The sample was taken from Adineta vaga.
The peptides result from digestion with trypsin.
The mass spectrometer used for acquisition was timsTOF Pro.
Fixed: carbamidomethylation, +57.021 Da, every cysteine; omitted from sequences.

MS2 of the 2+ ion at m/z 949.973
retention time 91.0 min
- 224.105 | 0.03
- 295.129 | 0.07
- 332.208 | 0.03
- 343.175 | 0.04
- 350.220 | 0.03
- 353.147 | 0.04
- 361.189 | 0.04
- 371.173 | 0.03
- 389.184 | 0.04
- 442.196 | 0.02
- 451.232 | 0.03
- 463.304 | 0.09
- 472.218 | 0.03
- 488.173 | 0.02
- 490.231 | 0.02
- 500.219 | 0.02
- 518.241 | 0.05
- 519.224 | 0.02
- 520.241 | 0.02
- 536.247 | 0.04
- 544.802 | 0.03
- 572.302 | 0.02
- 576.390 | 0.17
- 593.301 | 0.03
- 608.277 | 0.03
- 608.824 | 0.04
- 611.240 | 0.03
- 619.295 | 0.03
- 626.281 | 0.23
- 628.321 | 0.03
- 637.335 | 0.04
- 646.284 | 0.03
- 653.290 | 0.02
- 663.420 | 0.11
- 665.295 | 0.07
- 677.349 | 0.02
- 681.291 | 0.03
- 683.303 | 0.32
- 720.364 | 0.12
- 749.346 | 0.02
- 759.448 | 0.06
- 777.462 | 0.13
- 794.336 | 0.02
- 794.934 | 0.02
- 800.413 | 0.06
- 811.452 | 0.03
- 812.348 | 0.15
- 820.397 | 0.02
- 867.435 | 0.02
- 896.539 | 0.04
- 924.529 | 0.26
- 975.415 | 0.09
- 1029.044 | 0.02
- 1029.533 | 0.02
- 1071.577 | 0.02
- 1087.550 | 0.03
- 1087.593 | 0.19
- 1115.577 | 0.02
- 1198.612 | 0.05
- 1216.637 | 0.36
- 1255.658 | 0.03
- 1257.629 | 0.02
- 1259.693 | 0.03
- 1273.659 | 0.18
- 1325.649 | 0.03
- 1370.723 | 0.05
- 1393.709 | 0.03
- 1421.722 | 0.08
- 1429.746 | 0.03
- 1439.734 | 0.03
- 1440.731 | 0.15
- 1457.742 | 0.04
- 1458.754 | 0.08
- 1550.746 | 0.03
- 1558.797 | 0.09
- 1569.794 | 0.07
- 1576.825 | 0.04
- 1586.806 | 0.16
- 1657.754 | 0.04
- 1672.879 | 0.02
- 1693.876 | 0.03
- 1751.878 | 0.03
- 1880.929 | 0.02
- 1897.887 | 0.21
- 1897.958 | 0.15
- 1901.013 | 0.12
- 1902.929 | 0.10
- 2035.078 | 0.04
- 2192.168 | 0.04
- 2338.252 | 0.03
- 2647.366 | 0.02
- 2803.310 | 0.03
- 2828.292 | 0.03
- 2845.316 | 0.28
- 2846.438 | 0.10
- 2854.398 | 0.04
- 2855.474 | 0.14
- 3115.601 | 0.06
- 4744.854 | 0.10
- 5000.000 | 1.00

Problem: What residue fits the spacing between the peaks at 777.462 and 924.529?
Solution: Measured gap 147.067 versus residue mass 147.068: a match to phenylalanine (F).

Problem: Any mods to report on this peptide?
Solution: No modifications to list.

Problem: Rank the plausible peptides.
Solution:
#1 HVIILSNFYEGPSFFE: 0.99

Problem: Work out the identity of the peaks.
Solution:
y2: 295.129
b3-H2O: 332.208
b3: 350.220
internal-GPSF: 389.184
y3: 442.196
b4: 463.304
b5: 576.390
y5-H2O: 608.277
b10++: 608.824
y5: 626.281
b11-H2O++: 628.321
b11++: 637.335
b6: 663.420
y6-H2O: 665.295
b12-NH3++: 677.349
y6: 683.303
b13-H2O++: 720.364
b7-H2O: 759.448
b7: 777.462
y7-H2O: 794.336
y7: 812.348
b15-H2O++: 867.435
a8: 896.539
b8: 924.529
y8: 975.415
b9: 1087.593
b10-H2O: 1198.612
b10: 1216.637
b11-H2O: 1255.658
b11: 1273.659
b12: 1370.723
a13: 1429.746
b13-H2O: 1439.734
b13-NH3: 1440.731
b13: 1457.742
b14-H2O: 1586.806
b15: 1751.878

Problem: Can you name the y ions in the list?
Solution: y2, y3, y5, y6, y7 and y8.

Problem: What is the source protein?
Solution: DZF domain-containing protein (EDS130_LOCUS20936, A0A814CHY5, Adineta ricciae), residues 659 to 674 (other genes whose proteins hold it: 9).